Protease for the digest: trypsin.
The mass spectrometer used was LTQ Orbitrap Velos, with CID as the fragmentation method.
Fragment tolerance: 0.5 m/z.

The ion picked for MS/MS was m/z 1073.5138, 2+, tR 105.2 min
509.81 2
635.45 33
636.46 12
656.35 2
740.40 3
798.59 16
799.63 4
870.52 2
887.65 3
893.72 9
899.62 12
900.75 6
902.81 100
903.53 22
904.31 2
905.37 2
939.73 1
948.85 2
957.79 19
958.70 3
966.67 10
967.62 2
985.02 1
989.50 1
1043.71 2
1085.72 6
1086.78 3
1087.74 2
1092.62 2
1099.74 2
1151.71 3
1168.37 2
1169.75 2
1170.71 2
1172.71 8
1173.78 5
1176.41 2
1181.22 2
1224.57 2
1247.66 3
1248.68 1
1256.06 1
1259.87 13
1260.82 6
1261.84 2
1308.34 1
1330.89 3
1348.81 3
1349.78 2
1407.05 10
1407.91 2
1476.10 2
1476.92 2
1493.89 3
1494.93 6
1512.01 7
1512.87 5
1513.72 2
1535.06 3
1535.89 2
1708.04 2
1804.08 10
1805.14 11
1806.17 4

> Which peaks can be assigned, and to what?
635.45 is y5, 636.46 is y5 iso1, 740.40 is b7, 798.59 is y6, 799.63 is y6 iso1, 887.65 is b8, 893.72 is y15-H2O++, 899.62 is y7, 900.75 is y7 iso1, 902.81 is y15++, 957.79 is y16-H2O++ or b9-NH3, 966.67 is y16++, 1085.72 is y8, 1086.78 is y8 iso1, 1172.71 is y9, 1173.78 is y9 iso1, 1247.66 is b11, 1248.68 is b11 iso1, 1259.87 is y10, 1260.82 is y10 iso1, 1330.89 is b12-H2O, 1348.81 is b12, 1349.78 is b12 iso1, 1407.05 is y11, 1407.91 is y11 iso1, 1493.89 is b13-H2O, 1494.93 is b13-NH3, 1512.01 is b13, 1512.87 is b13 iso1, 1535.06 is y12, 1535.89 is y12 iso1, 1708.04 is b15, 1804.08 is y15, 1805.14 is y15 iso1

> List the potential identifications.
TLQPGDQFSSWTYPVYTR [99%]